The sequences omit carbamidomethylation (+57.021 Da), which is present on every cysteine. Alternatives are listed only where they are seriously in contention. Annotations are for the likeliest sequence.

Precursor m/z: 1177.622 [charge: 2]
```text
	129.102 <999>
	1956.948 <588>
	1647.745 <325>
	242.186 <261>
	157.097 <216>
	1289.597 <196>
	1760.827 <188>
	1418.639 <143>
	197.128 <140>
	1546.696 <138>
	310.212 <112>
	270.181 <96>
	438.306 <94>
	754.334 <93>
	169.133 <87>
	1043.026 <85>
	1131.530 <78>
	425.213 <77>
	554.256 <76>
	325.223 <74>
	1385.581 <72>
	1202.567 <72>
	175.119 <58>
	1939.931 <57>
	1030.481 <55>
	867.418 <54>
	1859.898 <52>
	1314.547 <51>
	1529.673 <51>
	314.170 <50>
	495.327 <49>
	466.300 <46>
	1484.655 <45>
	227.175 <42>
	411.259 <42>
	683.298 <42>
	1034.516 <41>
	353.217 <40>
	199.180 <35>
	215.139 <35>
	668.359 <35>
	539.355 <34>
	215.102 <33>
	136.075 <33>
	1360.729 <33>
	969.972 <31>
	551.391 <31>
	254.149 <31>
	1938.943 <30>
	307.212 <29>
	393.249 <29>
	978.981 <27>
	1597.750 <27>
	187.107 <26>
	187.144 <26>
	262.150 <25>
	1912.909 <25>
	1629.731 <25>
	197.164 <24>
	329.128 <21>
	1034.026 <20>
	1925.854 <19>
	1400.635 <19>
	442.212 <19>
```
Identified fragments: {"175.119": "y1 +R", "262.150": "y2 +S", "425.213": "y3 +Y", "554.256": "y4 +E", "683.298": "y5 +E", "754.334": "y6 +A", "867.418": "y7 +I", "1030.481": "y8 +Y", "1131.530": "y9 +T", "1202.567": "y10 +A", "1289.597": "y11 +S", "1418.639": "y12 +E", "1546.696": "y13 +Q", "1647.745": "y14 +T", "1760.827": "y15 +L", "1859.898": "y16 +V", "1956.948": "y17 +P", "978.981": "y17²⁺", "1043.026": "y18²⁺ +K", "157.097": "b1 +[Carbamyl]-I", "270.181": "b2 +I", "495.327": "b4 +KP", "1400.635": "y12-H2O", "1529.673": "y13-NH3", "1629.731": "y14-H2O", "1938.943": "y17-H2O", "1939.931": "y17-NH3", "969.972": "y17-H2O²⁺", "1034.026": "y18-H2O²⁺", "1034.516": "y18-NH3²⁺", "129.102": "a1", "242.186": "a2", "169.133": "internal-PV-CO", "187.144": "internal-LT-CO", "197.128": "internal-PV", "215.139": "internal-LT", "310.212": "internal-PVL", "314.170": "internal-IAE", "325.223": "internal-KPV", "411.259": "internal-PVLT", "438.306": "internal-IKPV", "668.359": "internal-PVLTQE", "136.075": "immonium Y"}
ID: [Carbamyl]-IIKPVLTQESATYIAEEYSR
Assignment confidence: 99%
Molecular formula: C105H168N26O35 | Calculated mass: 2353.2165 Da | Share of listed intensity explained: 87% | Order not shown by the fragments: none

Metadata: The sample is from Homo sapiens. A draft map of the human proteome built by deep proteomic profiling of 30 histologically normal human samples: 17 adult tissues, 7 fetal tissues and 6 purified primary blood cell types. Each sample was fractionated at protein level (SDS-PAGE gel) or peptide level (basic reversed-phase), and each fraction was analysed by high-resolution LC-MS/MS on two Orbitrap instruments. Sample conditions: clinical group: histologically normal; time: fetal; material: testis; extract: basic reversed-phase peptide fractionation; method: basic reversed-phase fractionation, LTQ Orbitrap Elite; fraction: 29. Protein cleavage by trypsin. Fragmentation type: HCD.